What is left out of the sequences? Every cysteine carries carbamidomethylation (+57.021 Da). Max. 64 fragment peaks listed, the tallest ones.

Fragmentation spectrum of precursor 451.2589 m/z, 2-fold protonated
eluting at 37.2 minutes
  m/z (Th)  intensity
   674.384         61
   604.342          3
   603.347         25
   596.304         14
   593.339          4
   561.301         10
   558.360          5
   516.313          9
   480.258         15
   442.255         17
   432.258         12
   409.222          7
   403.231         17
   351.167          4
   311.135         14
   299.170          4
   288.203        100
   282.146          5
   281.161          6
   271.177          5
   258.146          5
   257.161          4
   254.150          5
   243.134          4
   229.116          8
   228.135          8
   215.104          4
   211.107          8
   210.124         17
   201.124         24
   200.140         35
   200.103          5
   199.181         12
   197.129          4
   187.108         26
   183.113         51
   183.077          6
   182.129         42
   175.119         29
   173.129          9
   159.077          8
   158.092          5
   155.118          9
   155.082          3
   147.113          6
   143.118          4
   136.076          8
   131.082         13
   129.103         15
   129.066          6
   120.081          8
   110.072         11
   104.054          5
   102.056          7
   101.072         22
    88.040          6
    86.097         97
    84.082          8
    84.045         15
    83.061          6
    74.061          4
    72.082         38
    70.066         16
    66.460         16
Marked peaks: y1 +R 175.119 | y2 +L 288.203 | y3 +D 403.231 | y4 +I 516.313 | y5 +S 603.347 | y6 +A 674.384 | b2 +QV 228.135 | b3 +A 299.170 | y1-NH3 158.092 | b2-H2O 210.124 | b2-NH3 211.107 | b3-H2O 281.161 | b3-NH3 282.146 | b6-H2O 596.304 | a1 101.072 | a2 200.140 | a3 271.177 | prec-H2O^2 442.255 | internal-AS-CO 131.082 | internal-AS 159.077 | internal-SI-CO 173.129 | internal-SI-H2O 183.113 | internal-SI 201.124 | internal-ID 229.116 | internal-VAS 258.146 | imm(V) 72.082 | imm(Q-NH3) 84.045 | imm(L/I) 86.097 | imm(D) 88.040
Sequences that fit:
1. QVASIDLR - good
2. QVASLDLR - speculative
The sequence fits with Ile and with Leu.
PTMs: none
Theoretical neutral mass: 900.5029 Da
Precursor error: +0.4 ppm
Bond coverage: 6 of 7
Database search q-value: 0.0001
Source protein: UDP-N-acetylmuramoylalanine--D-glutamate ligase (murD, A1AZK7)
Taxon: Paracoccus denitrificans
Residues whose order the peaks leave open: Q1-V2

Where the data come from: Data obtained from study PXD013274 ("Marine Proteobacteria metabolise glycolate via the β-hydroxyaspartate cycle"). The sample is from Paracoccus denitrificans PD1222. Digestion of the proteins employed trypsin. The instrument used was Q Exactive.